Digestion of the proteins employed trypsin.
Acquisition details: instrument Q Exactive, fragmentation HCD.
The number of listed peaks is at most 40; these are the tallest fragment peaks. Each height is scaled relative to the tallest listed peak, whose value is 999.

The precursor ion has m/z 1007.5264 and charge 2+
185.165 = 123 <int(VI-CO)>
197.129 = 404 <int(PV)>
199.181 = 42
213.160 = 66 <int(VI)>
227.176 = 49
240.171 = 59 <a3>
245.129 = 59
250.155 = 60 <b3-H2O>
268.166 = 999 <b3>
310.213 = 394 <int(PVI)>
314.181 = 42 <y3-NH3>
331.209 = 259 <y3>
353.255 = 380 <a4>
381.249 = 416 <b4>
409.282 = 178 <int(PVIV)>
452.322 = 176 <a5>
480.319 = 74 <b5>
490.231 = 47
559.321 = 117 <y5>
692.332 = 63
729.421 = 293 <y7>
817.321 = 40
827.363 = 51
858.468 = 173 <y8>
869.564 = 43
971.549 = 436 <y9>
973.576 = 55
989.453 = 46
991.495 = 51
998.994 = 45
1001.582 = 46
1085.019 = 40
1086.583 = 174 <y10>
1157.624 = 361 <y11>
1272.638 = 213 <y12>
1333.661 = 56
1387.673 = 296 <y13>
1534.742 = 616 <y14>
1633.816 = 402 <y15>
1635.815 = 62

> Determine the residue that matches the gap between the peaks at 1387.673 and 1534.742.
The peaks are 147.069 apart, matching phenylalanine (F) with residue mass 147.068.

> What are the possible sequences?
APVIVFDDADIEAVVEGVR
Confidence: 0.99

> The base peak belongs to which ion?
Assignment for m/z 268.166: b3, i.e. the first 3 residues (APV), charge 1+.

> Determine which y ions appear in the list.
y3, y5, y7, y8, y9, y10, y11, y12, y13, y14 and y15.